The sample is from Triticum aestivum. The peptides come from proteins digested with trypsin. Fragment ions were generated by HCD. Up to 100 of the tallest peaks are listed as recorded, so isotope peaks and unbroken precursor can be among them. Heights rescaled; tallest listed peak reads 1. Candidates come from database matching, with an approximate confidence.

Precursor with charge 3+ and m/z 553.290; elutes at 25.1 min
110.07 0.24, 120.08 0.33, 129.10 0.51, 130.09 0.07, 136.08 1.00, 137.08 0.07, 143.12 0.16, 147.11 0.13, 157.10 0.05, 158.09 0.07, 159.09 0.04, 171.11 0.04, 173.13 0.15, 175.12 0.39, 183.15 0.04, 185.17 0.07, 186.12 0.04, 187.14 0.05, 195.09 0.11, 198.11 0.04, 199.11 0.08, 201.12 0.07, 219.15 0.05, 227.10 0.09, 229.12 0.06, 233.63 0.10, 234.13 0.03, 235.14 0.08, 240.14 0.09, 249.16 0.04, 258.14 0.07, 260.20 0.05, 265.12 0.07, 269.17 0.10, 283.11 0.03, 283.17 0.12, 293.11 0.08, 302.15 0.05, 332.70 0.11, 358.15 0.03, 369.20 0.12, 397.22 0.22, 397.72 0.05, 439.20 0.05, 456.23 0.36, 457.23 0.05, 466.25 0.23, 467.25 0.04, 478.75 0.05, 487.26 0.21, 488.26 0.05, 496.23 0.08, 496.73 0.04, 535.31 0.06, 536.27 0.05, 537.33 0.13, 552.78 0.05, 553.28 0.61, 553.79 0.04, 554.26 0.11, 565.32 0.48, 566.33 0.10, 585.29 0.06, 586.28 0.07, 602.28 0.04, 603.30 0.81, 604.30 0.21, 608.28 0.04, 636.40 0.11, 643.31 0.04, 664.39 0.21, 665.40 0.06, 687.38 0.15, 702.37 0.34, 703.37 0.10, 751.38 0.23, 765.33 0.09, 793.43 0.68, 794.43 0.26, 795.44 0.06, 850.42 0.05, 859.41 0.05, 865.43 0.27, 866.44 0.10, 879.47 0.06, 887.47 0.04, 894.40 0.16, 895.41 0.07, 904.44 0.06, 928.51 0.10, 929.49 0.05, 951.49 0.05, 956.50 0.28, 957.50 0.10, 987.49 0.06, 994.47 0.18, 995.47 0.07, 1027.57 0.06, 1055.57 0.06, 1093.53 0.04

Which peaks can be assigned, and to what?
Imm-H: 110.07
Imm-F: 120.08
Imm-Y: 136.08
Imm-Y M+1: 137.08
AV-CO internal: 143.12
y_1-NH3: 158.09
AV internal: 171.11
y_1: 175.12
GH internal: 195.09
b_3^2: 198.11
VE-CO internal: 201.12
VE internal: 229.12
b_4^2: 233.63
b_4^2 M+1: 234.13
EY-CO internal: 265.12
b_5^2: 283.17
EY internal: 293.11
y_5^2: 302.15
b_6^2: 332.70
y_3: 369.20
b_7^2: 397.22
b_7^2 M+1: 397.72
y_4-NH3: 439.20
y_4: 456.23
b_4: 466.25
b_8^2: 478.75
a_5: 537.33
b_5: 565.32
b_5 M+1: 566.33
y_5-H2O: 585.29
y_5-NH3: 586.28
y_5: 603.30
y_5 M+1: 604.30
b_6: 664.39
b_6 M+1: 665.40
y_6: 702.37
y_6 M+1: 703.37
y_13^2: 751.38
b_7: 793.43
b_7 M+1: 794.43
b_7 M+2: 795.44
y_7: 865.43
y_7 M+1: 866.44
b_8: 956.50
b_8 M+1: 957.50
y_8: 994.47
y_8 M+1: 995.47
a_9: 1027.57
b_9: 1055.57

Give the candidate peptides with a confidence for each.
RHTAVVEYVFSGHR
Assignment confidence: 0.99

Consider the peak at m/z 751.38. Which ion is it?
Identity of m/z 751.38: y_13^2 - the last 13 residues (HTAVVEYVFSGHR), charge 2+.

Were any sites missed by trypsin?
The count is 1, after R1.

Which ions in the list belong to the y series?
y1, y3, y4, y5, y6, y7, y8 and y13.

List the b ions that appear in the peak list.
b3, b4, b5, b6, b7, b8 and b9.